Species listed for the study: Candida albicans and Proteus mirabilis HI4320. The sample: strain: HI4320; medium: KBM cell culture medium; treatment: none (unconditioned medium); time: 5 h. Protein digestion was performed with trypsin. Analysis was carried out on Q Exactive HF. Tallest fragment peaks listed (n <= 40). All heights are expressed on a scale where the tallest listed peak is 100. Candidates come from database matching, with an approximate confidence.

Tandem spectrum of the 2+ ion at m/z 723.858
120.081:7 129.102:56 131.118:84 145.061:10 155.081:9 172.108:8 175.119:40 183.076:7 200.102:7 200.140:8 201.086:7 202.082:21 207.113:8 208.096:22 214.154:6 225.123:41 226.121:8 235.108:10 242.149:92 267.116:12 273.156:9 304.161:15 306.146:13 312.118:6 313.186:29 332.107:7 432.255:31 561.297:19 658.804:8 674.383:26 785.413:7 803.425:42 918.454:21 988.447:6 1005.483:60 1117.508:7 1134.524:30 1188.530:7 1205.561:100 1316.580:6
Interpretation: LQAESDELEKER (prob. 99%)
Monoisotopic mass: 1445.6998 Da
Backbone bonds with an ion: 10 of 11
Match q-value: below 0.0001
Protein: DNA topoisomerase 4 subunit A (parC, B4F2J2)
Residues: 437-448
Species: Proteus mirabilis
Measured neutral mass: 1445.701 Da
Residues the ladder does not order: L1-Q2
Marked peaks:
120.081 7 ?
129.102 56 ?
131.118 84 ?
145.061 10 ?
155.081 9 ?
172.108 8 internal-QA-CO
175.119 40 y1+
183.076 7 internal-AE-H2O
200.102 7 internal-QA
200.140 8 ?
201.086 7 internal-AE
202.082 21 ?
207.113 8 ?
208.096 22 ?
214.154 6 a2+
225.123 41 b2-NH3+
226.121 8 ?
235.108 10 ?
242.149 92 b2+
267.116 12 ?
273.156 9 ?
304.161 15 y2+
306.146 13 ?
312.118 6 ?
313.186 29 b3+
332.107 7 internal-ESD
432.255 31 y3+
561.297 19 y4+
658.804 8 y11-NH3++
674.383 26 y5+
785.413 7 y6-H2O+
803.425 42 y6+
918.454 21 y7+
988.447 6 ?
1005.483 60 y8+
1117.508 7 y9-NH3+
1134.524 30 y9+
1188.530 7 y10-NH3+
1205.561 100 y10+
1316.580 6 ?